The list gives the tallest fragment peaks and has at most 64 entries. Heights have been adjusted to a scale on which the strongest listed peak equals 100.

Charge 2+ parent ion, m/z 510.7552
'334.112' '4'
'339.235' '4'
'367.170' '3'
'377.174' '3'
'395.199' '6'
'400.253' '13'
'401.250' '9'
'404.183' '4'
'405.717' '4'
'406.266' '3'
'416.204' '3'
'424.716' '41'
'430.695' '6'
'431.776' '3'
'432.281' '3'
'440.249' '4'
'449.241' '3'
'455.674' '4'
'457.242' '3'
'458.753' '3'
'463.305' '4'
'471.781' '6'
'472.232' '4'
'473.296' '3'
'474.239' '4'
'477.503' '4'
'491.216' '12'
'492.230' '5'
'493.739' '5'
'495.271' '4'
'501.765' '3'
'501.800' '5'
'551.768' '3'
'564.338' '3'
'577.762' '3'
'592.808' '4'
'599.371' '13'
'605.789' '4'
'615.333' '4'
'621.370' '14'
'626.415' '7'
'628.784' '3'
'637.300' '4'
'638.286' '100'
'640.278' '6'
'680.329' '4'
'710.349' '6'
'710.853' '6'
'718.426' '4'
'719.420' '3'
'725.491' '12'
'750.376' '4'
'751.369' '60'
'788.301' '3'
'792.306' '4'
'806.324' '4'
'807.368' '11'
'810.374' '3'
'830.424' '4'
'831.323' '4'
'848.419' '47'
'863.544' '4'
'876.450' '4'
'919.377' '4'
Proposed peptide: TAPLFSNDR
Match confidence: very strong, 99%
Lower-ranked matches: none found
Chemical formula: C44H69N13O15
Theoretical neutral mass: 1019.5036 Da
Mass error: -7.6 ppm
Cleavages seen: 5 of 8
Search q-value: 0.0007
Protein: Ankyrin repeat and LEM domain-containing protein 2 (ANKLE2, Q86XL3)
Species: Homo sapiens
Observed mass: 1019.496 Da
Matched peaks: 404.183 [y3], 491.216 [y4], 638.286 [y5], 751.369 [y6], 848.419 [y7], 424.716 [y7++], 416.204 [y7-NH3++]
Probable co-eluting peptide: GTHVIIPVGK (2+), giving 395.199 [b4], 400.253 [y4], 621.370 [b6], 626.415 [y6], 725.491 [y7]

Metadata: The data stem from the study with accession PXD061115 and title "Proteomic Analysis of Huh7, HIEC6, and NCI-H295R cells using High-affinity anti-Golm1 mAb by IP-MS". The sample was prepared from Homo sapiens. Sample details: strain: HIEC-6; treatment: anti-Golm1 (GP73) antibody pull-down; extract: immunoprecipitation. Digest: trypsin. Note that the instrument was Bruker Daltonics timsTOF series.